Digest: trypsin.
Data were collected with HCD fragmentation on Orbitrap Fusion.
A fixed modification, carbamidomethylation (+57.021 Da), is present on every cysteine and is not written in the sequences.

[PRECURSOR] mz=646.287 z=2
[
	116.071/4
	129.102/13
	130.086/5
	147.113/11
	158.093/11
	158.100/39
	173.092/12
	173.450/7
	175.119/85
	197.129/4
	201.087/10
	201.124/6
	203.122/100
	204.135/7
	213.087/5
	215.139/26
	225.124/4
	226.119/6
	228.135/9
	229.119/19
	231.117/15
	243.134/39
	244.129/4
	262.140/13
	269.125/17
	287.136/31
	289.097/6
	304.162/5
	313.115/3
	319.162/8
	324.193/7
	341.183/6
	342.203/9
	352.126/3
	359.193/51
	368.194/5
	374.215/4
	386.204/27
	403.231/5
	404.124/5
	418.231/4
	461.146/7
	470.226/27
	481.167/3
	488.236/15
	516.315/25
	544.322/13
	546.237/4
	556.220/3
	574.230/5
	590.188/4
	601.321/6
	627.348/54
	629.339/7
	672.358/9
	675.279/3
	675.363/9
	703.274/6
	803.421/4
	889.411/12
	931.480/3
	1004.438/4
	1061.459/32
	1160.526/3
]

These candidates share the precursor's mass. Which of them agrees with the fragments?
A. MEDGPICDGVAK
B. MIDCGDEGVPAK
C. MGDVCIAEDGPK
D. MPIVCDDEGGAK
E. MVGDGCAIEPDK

The peptide is MVGDGCAIEPDK (E). For the b and y ions, the match counts are 2 for A, 2 for B, 3 for C, 2 for D and 11 for E.

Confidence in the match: 99%
Ions assigned: 129.102: y1-H2O | 130.086: y1-NH3 | 147.113: y1 | 203.122: a2 | 231.117: b2 | 244.129: y2-H2O | 262.140: y2 | 289.097: int GCA | 341.183: y3-H2O | 359.193: y3 | 404.124: int DGCA | 470.226: y4-H2O | 488.236: y4 | 601.321: y5 | 672.358: y6 | 889.411: y8 | 1004.438: y9 | 1061.459: y10 | 1160.526: y11